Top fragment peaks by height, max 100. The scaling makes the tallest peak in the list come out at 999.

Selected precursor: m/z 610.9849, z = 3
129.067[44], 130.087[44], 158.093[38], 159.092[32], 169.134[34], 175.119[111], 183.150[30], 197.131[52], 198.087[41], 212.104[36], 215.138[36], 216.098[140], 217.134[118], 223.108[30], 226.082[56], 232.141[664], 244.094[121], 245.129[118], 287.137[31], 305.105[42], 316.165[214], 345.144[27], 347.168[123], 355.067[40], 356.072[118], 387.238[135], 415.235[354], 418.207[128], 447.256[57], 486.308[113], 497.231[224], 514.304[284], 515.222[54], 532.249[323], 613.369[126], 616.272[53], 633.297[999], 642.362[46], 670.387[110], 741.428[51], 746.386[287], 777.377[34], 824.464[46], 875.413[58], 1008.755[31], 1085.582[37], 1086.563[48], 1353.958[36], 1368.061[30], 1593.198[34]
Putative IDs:
1. VPFAVVGATNEITNADGR: 0.99
Mods: none | Calculated monoisotopic mass: 1829.9272 Da | Precursor mass error: +3.1 ppm | Measured neutral mass: 1829.933 Da | Order taken from the database: V1-P2, F3-A4, T9-N10
Ions assigned:
- 129.067: int(GA)
- 158.093: y_1-NH3
- 169.134: a_2
- 175.119: y_1
- 197.131: b_2
- 198.087: int(TN-H2O)
- 215.138: int(IT)
- 216.098: int(TN)
- 217.134: int(PF-CO)
- 226.082: int(NE-H2O)
- 232.141: y_2
- 244.094: int(NE)
- 245.129: int(PF)
- 287.137: int(ATN)
- 316.165: int(PFA)
- 345.144: int(TNE)
- 347.168: y_3
- 387.238: a_4
- 415.235: b_4
- 418.207: y_4
- 486.308: a_5
- 514.304: b_5
- 515.222: y_5-NH3
- 532.249: y_5
- 613.369: b_6
- 616.272: y_6-NH3
- 633.297: y_6
- 670.387: b_7
- 741.428: b_8
- 746.386: y_7
- 824.464: b_9-H2O
- 875.413: y_8

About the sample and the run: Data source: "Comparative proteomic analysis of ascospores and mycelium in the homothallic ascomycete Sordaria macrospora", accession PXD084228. Sampled organism(s): Sordaria macrospora. Experimental condition: genotype: wild type; medium: SWG medium. The digesting enzyme was trypsin. Spectra were recorded on Q Exactive HF using HCD fragmentation.